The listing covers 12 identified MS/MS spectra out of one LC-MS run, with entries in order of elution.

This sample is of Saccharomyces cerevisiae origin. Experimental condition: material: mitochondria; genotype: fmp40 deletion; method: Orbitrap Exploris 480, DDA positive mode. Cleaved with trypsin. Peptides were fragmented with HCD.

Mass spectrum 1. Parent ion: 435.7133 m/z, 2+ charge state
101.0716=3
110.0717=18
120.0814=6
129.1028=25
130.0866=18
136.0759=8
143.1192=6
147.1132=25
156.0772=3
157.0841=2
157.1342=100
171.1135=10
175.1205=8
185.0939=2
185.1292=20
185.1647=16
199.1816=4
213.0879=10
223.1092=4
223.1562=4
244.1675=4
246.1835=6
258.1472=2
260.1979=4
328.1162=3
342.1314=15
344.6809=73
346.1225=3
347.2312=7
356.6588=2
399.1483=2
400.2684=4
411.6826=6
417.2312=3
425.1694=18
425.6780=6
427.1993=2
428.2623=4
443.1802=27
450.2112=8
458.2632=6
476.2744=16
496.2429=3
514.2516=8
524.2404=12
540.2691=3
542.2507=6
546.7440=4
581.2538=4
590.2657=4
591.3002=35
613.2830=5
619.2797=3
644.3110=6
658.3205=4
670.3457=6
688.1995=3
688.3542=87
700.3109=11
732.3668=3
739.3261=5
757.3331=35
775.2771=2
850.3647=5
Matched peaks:
* 175.12 = y1 +R
* 450.21 = y4 +SGM
* 613.28 = y5 +Y
* 700.31 = y6 +S
* 757.33 = y7 +G
* 171.11 = b2 +IG
* 258.15 = b3 +S
* 739.33 = y7-H2O
* 143.12 = a2
* 427.20 = p-NH3++
* 136.08 = imm. Y
Peptide: IGSYSGMR [90%]
Bonds covered: 5 of 7
Order not shown by the fragments: S5-M7

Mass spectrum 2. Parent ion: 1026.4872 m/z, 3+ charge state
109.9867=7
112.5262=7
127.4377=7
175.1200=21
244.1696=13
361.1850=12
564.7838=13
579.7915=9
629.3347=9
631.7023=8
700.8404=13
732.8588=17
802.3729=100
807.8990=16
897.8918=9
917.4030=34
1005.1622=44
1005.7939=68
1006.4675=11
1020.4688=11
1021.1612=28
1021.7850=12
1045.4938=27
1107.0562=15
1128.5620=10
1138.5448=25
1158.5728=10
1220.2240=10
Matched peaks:
* 175.12 = y1 +R
* 361.19 = y3 +AD
* 802.37 = y7
* 917.40 = y8 +D
* 1045.49 = y9 +K
* 1158.57 = y10 +L
* 579.79 = y10++
* 629.33 = b5
* 1128.56 = b9
* 564.78 = b9++
* 700.84 = b12++ +ANS
* 1138.54 = b20++
* 1005.16 = p-CH4SO+++
Peptide: HRTPHEIQEANSVDM(+15.99)SALKDPQTDADR [90%]
Bonds covered: 9 of 26
Order not shown by the fragments: H1-H5, E6-E9, A10-S12, V13-A17, P21-D24, A25-D26

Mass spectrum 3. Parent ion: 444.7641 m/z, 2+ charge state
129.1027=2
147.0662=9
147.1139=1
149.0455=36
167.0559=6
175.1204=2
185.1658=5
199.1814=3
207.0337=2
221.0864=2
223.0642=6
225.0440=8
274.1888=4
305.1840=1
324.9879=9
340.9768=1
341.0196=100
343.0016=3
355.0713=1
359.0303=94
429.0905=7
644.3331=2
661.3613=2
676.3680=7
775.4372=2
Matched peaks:
* 175.12 = y1 +R
* 274.19 = y2 +V
* 676.37 = y6
* 775.44 = y7 +V
* 185.17 = a2
Peptide: IVSTVDVR [90%]
Bonds covered: 4 of 7
Order not shown by the fragments: S3-D6

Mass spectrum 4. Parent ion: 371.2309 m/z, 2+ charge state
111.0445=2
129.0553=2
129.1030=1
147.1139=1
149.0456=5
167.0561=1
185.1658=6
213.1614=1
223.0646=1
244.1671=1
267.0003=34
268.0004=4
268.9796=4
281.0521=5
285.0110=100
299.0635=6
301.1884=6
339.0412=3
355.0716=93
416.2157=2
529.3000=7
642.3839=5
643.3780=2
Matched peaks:
* 147.11 = y1 +K
* 244.17 = y2 +P
* 301.19 = y3 +G
* 416.22 = y4 +D
* 529.30 = y5 +I
* 642.38 = y6 +L
* 213.16 = b2 +VL
* 129.10 = y1-H2O
* 185.17 = a2
Peptide: VLIDGPK [90%]
Bonds covered: 6 of 6
Order not shown by the fragments: none

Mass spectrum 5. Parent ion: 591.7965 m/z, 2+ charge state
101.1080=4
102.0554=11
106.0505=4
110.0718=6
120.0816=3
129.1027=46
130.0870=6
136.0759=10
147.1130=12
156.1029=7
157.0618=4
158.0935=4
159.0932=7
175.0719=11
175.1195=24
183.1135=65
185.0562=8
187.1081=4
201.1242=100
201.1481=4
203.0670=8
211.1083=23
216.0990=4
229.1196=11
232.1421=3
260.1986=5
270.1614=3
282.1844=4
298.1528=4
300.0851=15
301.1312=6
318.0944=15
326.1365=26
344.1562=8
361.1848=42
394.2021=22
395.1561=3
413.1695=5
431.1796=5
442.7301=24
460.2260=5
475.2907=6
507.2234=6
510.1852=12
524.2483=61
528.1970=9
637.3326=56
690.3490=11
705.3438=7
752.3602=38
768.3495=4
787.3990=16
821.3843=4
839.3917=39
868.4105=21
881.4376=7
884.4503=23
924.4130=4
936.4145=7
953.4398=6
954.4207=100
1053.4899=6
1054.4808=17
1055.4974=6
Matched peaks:
* 147.11 = y1 +K
* 260.20 = y2 +I
* 475.29 = y4 +SQ
* 705.34 = y6 +DD
* 868.41 = y7 +Y
* 1054.48 = y8 +W
* 129.10 = y1-H2O
* 130.09 = y1-NH3
* 298.15 = b2-NH3
* 101.11 = a1
* 136.08 = imm. Y
* 159.09 = imm. W
Peptide: KWYDDSQIK [90%]
Bonds covered: 6 of 8
Order not shown by the fragments: S6-Q7

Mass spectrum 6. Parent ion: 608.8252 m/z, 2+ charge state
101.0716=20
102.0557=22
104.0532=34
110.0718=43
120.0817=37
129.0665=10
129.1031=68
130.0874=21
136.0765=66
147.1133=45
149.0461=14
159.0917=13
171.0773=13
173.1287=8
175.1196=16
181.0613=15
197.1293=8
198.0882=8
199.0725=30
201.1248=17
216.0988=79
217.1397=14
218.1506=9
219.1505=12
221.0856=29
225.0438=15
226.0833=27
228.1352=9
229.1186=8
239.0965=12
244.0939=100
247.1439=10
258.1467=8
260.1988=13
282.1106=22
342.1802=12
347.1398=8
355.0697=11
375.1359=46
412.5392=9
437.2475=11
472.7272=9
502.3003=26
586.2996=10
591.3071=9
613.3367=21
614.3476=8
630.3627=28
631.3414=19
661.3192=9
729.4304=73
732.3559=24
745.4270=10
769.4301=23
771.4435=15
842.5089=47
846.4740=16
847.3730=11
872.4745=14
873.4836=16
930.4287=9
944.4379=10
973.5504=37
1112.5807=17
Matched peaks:
* 147.11 = y1 +K
* 502.30 = y4 +NLQ
* 630.36 = y5 +Q
* 729.43 = y6 +V
* 842.51 = y7 +I
* 973.55 = y8 +M
* 244.09 = b2 +NE
* 375.14 = b3 +M
* 129.10 = y1-H2O
* 130.09 = y1-NH3
* 258.15 = y2-NH3
* 613.34 = y5-NH3
* 226.08 = b2-H2O
* 216.10 = a2
* 347.14 = a3
* 228.14 = int(VQ)
* 342.18 = int(VQN)
* 101.07 = imm. Q
* 102.06 = imm. E
* 104.05 = imm. M
Peptide: NEMIVQNLQK [99%]
Bonds covered: 6 of 9
Order not shown by the fragments: N1-E2, N7-Q9

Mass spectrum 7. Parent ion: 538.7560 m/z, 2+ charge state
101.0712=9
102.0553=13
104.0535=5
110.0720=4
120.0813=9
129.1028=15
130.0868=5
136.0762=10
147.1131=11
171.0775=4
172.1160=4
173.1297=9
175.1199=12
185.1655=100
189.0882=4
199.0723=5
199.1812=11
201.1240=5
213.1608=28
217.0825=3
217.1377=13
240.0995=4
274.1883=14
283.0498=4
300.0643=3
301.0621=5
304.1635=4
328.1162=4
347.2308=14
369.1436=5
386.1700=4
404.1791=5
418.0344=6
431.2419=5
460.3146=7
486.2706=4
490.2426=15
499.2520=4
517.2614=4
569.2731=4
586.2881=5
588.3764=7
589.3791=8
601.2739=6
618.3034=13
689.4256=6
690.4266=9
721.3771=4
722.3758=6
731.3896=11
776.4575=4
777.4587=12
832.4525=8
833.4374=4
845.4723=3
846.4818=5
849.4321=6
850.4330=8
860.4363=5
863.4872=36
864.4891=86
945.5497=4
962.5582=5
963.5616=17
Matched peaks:
* 175.12 = y1 +R
* 304.16 = y2 +E
* 490.24 = y3 +W
* 618.30 = y4 +Q
* 731.39 = y5 +L
* 860.44 = y6 +E
* 217.08 = b2 +ES
* 601.27 = y4-NH3
* 199.07 = b2-H2O
* 328.12 = b3-H2O
* 102.06 = a1
* 189.09 = a2
* 101.07 = imm. Q
Peptide: ESELQWER [90%]
Bonds covered: 6 of 7
Order not shown by the fragments: E1-S2
Further peaks fit a co-eluting peptide: IVSSTGALSLK, charge 2, m/z 538.32; its peaks: y1 147.11, b2 213.16, y3 347.23, y4 460.31, y6 588.38, y7 689.43, y8 776.46, y9 863.49, y10 962.56

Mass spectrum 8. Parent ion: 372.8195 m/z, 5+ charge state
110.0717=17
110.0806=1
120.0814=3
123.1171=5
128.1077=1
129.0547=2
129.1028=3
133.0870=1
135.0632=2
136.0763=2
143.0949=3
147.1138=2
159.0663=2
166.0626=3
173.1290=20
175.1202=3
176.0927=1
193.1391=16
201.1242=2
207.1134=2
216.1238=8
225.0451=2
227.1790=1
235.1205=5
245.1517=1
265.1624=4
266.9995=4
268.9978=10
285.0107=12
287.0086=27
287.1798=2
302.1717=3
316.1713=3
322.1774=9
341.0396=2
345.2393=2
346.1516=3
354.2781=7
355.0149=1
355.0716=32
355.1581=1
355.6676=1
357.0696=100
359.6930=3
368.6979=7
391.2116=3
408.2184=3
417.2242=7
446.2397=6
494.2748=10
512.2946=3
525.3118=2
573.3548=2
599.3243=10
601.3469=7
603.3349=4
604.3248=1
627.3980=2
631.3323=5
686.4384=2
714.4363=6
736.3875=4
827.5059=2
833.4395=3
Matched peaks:
* 175.12 = y1 +R
* 512.29 = y4 +SHI
* 599.32 = y5 +S
* 736.39 = y6 +H
* 368.70 = y6++
* 833.44 = y7 +P
* 417.22 = y7++
* 201.12 = b2 +SL
* 359.69 = y6-H2O++
* 408.22 = y7-H2O++
* 173.13 = a2
* 391.21 = int(SFR)
* 110.07 = imm. H
* 120.08 = imm. F
Peptide: SLSFRPLILPHSSHIR [90%]
Bonds covered: 6 of 15
Order not shown by the fragments: S1-L2, S3-L9, S13-I15

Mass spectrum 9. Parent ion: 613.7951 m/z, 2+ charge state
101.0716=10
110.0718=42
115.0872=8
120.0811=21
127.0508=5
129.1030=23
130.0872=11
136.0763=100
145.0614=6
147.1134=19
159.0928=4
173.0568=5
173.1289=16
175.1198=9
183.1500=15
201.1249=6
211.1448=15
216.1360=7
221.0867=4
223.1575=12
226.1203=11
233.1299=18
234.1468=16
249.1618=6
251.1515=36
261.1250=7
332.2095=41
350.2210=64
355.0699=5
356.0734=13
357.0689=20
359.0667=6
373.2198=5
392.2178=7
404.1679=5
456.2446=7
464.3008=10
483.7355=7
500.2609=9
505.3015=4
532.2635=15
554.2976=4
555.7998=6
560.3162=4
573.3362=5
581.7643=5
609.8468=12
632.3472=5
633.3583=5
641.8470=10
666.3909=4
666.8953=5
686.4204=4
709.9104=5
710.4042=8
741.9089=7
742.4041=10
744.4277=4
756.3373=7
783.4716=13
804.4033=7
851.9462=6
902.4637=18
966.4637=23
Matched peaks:
* 147.11 = y1 +K
* 966.46 = y8
* 483.74 = y8++
* 532.26 = y9++ +P
* 261.13 = b2 +YP
* 129.10 = y1-H2O
* 130.09 = y1-NH3
* 902.46 = y8-CH4SO
* 500.26 = y9-CH4SO++
* 233.13 = a2
* 120.08 = imm. F
* 136.08 = imm. Y
Peptide: YPPIFDM(+15.99)AEK [90%]
Bonds covered: 3 of 9
Order not shown by the fragments: P3-E9

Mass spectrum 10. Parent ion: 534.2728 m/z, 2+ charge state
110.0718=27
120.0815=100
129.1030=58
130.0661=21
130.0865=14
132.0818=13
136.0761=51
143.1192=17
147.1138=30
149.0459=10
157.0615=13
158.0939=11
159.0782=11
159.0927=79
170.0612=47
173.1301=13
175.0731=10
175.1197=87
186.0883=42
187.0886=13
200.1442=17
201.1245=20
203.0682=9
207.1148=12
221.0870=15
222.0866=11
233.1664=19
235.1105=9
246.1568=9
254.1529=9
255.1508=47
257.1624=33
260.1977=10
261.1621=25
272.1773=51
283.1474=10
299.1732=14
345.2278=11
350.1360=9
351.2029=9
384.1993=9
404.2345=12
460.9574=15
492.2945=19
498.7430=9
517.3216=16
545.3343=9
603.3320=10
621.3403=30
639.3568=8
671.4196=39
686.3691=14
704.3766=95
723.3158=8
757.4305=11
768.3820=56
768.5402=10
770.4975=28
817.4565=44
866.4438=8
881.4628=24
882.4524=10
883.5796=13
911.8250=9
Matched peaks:
* 175.12 = y1 +R
* 246.16 = y2 +A
* 345.23 = y3 +V
* 492.29 = y4 +F
* 621.34 = y5 +E
* 768.38 = y6 +M(+15.99)
* 881.46 = y7 +L
* 723.32 = b5
* 158.09 = y1-NH3
* 603.33 = y5-H2O
* 704.38 = y6-CH4SO
* 817.46 = y7-CH4SO
* 272.18 = a2
* 120.08 = imm. F
* 159.09 = imm. W
Peptide: WLM(+15.99)EFVAR [99%]
Bonds covered: 7 of 7
Order not shown by the fragments: none

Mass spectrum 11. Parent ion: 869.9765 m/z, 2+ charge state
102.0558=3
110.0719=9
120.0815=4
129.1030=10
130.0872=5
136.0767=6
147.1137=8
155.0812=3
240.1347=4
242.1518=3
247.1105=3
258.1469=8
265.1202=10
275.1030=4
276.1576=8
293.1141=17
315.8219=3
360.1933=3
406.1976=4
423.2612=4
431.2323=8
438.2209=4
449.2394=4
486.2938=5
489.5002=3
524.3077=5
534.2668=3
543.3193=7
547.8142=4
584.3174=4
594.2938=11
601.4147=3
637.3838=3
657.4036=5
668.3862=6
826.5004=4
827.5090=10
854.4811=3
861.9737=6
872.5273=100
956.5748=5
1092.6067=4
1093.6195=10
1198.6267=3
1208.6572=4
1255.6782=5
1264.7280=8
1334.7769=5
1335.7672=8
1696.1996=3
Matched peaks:
* 147.11 = y1 +K
* 276.16 = y2 +E
* 486.29 = y4 +PI
* 543.32 = y5 +G
* 826.50 = y8 +GLL
* 1092.61 = y10 +HE
* 293.11 = b2 +EY
* 406.20 = b3 +I
* 129.10 = y1-H2O
* 130.09 = y1-NH3
* 258.15 = y2-H2O
* 275.10 = b2-H2O
* 102.06 = a1
* 265.12 = a2
* 242.15 = int(IAG)
* 110.07 = imm. H
* 136.08 = imm. Y
Peptide: EYIAGIHEGLLGPIEK [99%]
Bonds covered: 8 of 15
Order not shown by the fragments: E1-Y2, A4-I6, H7-E8, G9-L11, P13-I14

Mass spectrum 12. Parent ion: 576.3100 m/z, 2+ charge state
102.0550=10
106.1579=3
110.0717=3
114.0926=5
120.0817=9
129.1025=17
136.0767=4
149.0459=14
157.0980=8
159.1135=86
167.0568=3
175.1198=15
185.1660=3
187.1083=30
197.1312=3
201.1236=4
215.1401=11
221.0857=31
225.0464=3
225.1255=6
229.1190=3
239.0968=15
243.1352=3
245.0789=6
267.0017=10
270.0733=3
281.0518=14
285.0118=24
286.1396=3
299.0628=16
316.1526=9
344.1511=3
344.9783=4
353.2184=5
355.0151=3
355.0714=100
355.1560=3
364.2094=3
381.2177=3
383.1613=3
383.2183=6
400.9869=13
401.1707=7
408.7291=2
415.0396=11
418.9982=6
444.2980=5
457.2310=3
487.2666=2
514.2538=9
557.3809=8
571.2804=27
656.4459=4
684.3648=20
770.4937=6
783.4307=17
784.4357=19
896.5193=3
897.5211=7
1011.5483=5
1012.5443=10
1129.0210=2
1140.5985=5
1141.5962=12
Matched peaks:
* 243.14 = b2 +IE
* 457.23 = b4 +DV
* 514.25 = b5 +G
* 684.36 = b7 +AV
* 129.10 = y1-H2O
* 225.13 = b2-H2O
* 215.14 = a2
* 102.06 = imm. E
* 110.07 = imm. H
Peptide: IEDVGAVSHPK [90%]
Bonds covered: 4 of 10
Order not shown by the fragments: I1-E2, D3-V4, A6-V7, S8-K11